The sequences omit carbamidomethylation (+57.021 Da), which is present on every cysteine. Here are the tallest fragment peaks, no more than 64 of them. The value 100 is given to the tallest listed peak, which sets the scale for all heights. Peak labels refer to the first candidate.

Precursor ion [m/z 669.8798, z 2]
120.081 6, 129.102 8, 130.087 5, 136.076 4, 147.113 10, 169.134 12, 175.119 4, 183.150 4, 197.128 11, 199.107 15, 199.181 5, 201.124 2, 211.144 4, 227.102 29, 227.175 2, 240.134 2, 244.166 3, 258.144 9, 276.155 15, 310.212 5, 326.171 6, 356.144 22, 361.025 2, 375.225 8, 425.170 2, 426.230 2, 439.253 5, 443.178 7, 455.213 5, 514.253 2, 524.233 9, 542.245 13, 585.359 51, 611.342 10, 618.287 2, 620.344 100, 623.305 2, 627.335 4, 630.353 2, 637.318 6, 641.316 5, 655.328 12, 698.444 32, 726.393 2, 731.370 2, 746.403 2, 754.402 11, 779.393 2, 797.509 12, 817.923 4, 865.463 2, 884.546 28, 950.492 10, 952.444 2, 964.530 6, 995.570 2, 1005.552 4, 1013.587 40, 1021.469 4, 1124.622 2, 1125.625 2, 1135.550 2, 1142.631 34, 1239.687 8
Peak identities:
m/z 620.344: y11(2+)
m/z 585.359: y5
m/z 1013.587: y9
m/z 1142.631: y10
m/z 698.444: y6
m/z 227.102: internal-PE
m/z 884.546: y8
m/z 356.144: internal-PEE
m/z 199.107: internal-PE-CO
m/z 276.155: y2
m/z 542.245: b5
m/z 797.509: y7
m/z 169.134: a2
m/z 655.328: internal-PEESVL
m/z 754.402: b7
m/z 197.128: b2
m/z 147.113: y1
m/z 611.342: y11-H2O(2+)
m/z 258.144: y2-H2O
m/z 524.233: b5-H2O
m/z 1239.687: y11
m/z 375.225: y3
m/z 129.102: y1-H2O
m/z 443.178: internal-PEES
m/z 964.530: b9
m/z 326.171: b3
m/z 439.253: internal-PLVQ[Deamidated]
m/z 455.213: b4
m/z 130.087: y1-NH3
m/z 641.316: b6
m/z 310.212: internal-VLP
m/z 211.144: internal-LP
m/z 183.150: internal-LP-CO
m/z 995.570: y9-H2O
m/z 623.305: b6-H2O
m/z 1125.625: y10-H2O iso1
m/z 514.253: a5
m/z 1124.622: y10-H2O
Best candidate: VPEESVLPLVQ[Deamidated]K
Certainty: very strong
Runners-up: none found
PTMs: deamidation on Q11 | Theoretical neutral mass: 1337.7442 Da | Error: +0.6 ppm | Bond coverage: 10 of 11 | Organism: Homo sapiens | Residues the ladder does not order: P8-L9

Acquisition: Organism: Homo sapiens. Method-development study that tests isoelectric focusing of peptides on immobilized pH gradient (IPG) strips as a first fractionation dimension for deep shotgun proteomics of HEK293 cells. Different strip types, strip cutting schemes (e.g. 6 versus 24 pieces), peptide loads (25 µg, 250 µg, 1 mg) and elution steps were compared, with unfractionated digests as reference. Digestion enzyme: trypsin. Fragmentation was carried out by HCD.